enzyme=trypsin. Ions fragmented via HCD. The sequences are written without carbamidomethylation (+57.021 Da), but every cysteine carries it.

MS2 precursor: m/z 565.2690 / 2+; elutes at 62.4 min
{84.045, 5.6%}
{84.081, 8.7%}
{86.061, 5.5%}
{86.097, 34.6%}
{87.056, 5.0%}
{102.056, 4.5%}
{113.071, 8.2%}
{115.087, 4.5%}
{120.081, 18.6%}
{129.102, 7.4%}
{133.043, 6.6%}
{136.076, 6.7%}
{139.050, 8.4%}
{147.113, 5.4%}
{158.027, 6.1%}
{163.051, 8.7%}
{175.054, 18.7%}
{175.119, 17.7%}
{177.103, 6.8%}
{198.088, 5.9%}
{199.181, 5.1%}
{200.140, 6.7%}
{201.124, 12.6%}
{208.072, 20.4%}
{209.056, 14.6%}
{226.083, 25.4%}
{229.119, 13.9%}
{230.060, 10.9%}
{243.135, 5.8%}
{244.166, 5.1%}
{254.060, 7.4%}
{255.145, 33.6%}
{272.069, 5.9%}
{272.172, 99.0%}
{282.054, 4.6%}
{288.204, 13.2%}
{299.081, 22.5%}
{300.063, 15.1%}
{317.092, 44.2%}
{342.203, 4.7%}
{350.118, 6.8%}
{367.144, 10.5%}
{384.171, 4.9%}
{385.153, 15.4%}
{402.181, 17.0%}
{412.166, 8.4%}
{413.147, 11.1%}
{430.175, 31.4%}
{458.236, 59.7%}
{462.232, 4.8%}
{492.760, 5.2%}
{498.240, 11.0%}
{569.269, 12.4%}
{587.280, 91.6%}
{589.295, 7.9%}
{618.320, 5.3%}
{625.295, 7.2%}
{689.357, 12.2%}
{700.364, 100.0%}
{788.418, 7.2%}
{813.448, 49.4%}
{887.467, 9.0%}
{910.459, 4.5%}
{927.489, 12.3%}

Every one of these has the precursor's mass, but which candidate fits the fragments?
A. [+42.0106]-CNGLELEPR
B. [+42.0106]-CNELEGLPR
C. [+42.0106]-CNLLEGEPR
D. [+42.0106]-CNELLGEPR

C

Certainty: high, 99%
Explained peaks: imm E-H2O at 84.05; imm L/I at 86.10; imm N at 87.06; imm E at 102.06; imm C(cam) at 133.04; a(1) at 175.05; y(1) at 175.12; int LE at 243.14; y(2)-NH3 at 255.15; y(2) at 272.17; b(2)-H2O at 299.08; b(2)-NH3 at 300.06; b(2) at 317.09; a(3) at 402.18; b(3)-H2O at 412.17; b(3)-NH3 at 413.15; b(3) at 430.18; y(4) at 458.24; y(5)-H2O at 569.27; y(5) at 587.28; y(6) at 700.36; y(7) at 813.45; y(8)-NH3 at 910.46; y(8) at 927.49